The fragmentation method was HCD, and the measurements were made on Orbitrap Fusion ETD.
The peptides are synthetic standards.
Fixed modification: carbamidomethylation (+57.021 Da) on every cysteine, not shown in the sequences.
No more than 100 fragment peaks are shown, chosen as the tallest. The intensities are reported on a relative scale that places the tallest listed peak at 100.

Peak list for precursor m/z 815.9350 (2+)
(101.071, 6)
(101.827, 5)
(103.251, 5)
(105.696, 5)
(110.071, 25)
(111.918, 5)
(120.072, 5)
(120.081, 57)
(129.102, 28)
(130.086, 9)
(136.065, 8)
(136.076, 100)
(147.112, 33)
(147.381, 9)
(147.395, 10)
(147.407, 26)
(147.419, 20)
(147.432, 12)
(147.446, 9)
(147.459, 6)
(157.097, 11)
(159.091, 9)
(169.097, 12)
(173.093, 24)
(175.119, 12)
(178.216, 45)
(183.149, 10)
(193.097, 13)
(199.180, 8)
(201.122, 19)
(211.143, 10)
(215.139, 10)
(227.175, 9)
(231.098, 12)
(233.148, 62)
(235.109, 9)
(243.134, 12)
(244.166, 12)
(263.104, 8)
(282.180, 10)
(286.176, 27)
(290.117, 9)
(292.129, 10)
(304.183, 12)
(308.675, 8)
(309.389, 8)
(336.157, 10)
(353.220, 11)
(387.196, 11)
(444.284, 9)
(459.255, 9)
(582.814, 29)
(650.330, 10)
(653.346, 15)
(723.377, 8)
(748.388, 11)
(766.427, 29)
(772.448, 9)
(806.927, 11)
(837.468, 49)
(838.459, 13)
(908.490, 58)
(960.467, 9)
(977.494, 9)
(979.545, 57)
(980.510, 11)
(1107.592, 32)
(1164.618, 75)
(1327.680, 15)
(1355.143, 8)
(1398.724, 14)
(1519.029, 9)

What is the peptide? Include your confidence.
1. GMTLLHLAAAQGYATL (99%)

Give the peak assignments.
immonium Q 101.071
immonium H 110.071
immonium Y 136.076
AT internal 173.093
LL-CO internal 199.180
y2-H2O 215.139
LL internal 227.175
y2 233.148
YA internal 235.109
y3-H2O 286.176
b3 290.117
GYA internal 292.129
y3 304.183
YAT internal 336.157
b12 2+ 582.814
b6 653.346
y7 723.377
b7 766.427
prec-H2O 2+ 806.927
b8 837.468
b8 13C 838.459
b9 908.490
b10 979.545
b11 1107.592
b12 1164.618
b13 1327.680
b14 1398.724

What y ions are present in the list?
y2, y3 and y7.

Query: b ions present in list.
b3, b6, b7, b8, b9, b10, b11, b12, b13 and b14.

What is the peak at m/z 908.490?
The ion b9 gives the peak at m/z 908.490; it corresponds to the first 9 residues (GMTLLHLAA), charge 1+.

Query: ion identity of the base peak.
m/z 136.076, ion immonium Y, the immonium ion of tyrosine.